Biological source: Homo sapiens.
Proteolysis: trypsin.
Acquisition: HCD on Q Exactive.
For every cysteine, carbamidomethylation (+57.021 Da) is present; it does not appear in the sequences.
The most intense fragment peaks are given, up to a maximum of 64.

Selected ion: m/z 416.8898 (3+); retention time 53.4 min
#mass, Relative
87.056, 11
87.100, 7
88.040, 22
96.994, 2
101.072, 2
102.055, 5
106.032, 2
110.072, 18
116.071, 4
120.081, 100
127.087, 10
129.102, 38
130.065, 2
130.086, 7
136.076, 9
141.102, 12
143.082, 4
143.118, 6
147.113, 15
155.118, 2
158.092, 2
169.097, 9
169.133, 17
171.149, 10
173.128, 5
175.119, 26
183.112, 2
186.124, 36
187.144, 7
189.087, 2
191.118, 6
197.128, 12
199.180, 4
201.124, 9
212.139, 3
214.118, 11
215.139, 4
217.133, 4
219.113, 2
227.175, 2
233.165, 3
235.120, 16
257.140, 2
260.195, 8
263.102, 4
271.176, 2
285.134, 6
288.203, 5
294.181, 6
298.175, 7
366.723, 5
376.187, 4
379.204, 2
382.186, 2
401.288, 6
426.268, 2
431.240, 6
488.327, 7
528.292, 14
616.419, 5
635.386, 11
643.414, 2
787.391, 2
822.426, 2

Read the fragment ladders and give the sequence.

Precursor at m/z 416.8898 and 3+, hence neutral mass 1247.648 Da.

y ions: C-terminus first, starting mass water plus a proton (19.018):
y1 147.113: +128.095 = K
y2 294.181: +147.068 = F
y3 431.240: +137.059 = H
y4 528.292: +97.052 = P
y6 822.426: +294.134 = a mass that would fit F + F
Mass difference, last y ion to MH+: 426.23 = a gap (residues unknown)

Sequence with mass gaps: <gap 426.23><gap 294.134>PHFK.

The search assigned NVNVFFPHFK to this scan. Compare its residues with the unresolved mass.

426.23 = NVNV (calculated 426.223)
294.134 = FF (calculated 294.137)
Its calculated mass is 1247.645 Da, and the precursor gives 1247.648.

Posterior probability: 99%
Fragment annotation: 87.056 = a1 | 110.072 = H immonium | 120.081 = F immonium | 129.102 = y1-H2O | 130.086 = y1-NH3 | 147.113 = y1 | 186.124 = a2 | 214.118 = b2 | 294.181 = y2 | 382.186 = int FPH | 431.240 = y3 | 528.292 = y4 | 822.426 = y6